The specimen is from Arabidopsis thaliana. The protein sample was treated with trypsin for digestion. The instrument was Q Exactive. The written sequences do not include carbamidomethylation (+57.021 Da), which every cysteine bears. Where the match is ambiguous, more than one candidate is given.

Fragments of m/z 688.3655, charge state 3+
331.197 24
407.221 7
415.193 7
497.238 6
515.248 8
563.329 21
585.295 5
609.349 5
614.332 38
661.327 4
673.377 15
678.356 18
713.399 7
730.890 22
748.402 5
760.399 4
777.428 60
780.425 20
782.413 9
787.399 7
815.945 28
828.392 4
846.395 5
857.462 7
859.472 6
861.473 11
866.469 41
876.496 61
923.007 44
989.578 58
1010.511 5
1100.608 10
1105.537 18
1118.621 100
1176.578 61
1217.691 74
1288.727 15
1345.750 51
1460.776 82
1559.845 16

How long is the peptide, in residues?
Length: 19 residues.

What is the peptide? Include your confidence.
- AM(ox)LTAVDGAVELVVDRPYK (99%)

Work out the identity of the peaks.
1118.62 y9, 1460.78 y13, 1217.69 y10, 876.50 y7, 777.43 y6, 989.58 y8, 1345.75 y12, 923.01 y17^2+, 866.47 y16^2+, 815.95 y15^2+, 730.89 y13^2+, 563.33 y4, 780.43 y14^2+, 678.36 y5, 1559.85 y14, 673.38 y12^2+, 1288.73 y11, 1100.61 y9-H2O, 857.46 y16-H2O^2+, 859.47 y7-NH3, 609.35 y10^2+, 1010.51 b11-CH4SO, 828.39 b9-H2O, 661.33 y5-NH3, 760.40 y6-NH3

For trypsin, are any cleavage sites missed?
No missed cleavages.

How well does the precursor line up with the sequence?
-1.1 ppm, based on a calculated m/z of 688.3662.

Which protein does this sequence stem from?
COP9 signalosome complex subunit 3 (AT9943_LOCUS19111, A0A7G2FEI6), residues 709 to 727; it is shared, with other genes numbering 5.